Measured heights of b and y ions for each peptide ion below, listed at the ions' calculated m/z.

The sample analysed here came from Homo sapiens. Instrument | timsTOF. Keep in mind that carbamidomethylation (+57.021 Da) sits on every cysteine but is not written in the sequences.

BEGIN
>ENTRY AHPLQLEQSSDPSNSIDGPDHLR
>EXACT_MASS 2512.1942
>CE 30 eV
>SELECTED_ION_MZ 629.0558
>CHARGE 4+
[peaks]
(1307.634 38) = y12
(1221.586 12) = y22 2+
(1210.581 16) = y11
(1206.575 38) = b11
(1091.548 28) = b10
(1009.506 58) = y9
(983.959 45) = y18 2+
(927.417 51) = y17 2+
(922.474 21) = y8
(862.895 43) = y16 2+
(809.390 46) = y7
(798.866 56) = y15 2+
(789.425 26) = b7
(755.350 16) = y14 2+
(711.834 55) = y13 2+
(694.363 69) = y6
(660.383 100) = b6
(654.321 81) = y12 2+
(637.342 55) = y5
(605.794 87) = y11 2+
(603.791 62) = b11 2+
(547.299 66) = b5
(540.289 51) = y4
(459.246 64) = b8 2+
(425.262 23) = y3
(419.240 86) = b4
(405.199 33) = y7 2+
(347.685 50) = y6 2+
END

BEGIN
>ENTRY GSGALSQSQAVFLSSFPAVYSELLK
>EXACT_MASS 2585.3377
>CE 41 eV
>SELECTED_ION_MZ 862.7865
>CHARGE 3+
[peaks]
(1340.710 16) = y12
(1333.675 17) = b14
(1253.678 34) = y11
(1246.643 82) = b13
(1166.646 17) = y10
(1133.559 35) = b12
(1019.577 100) = y9
(986.490 37) = b11
(922.524 36) = y8
(887.422 44) = b10
(851.487 16) = y7
(816.385 43) = b9
(800.935 46) = y14 2+
(752.419 27) = y6
(601.294 62) = b7
(589.356 63) = y5
(583.826 50) = y10 2+
(510.292 58) = y9 2+
(473.235 46) = b6
(386.203 40) = b5
(373.281 21) = y3
(273.119 43) = b4
END

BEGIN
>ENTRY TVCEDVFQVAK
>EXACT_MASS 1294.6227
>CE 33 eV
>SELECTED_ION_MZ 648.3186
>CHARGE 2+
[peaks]
(1095.514 100) = y9
(1078.487 45) = b9
(935.483 60) = y8
(806.441 84) = y7
(691.414 98) = y6
(592.345 61) = y5
(490.197 83) = b4
(445.277 98) = y4
(361.154 88) = b3
END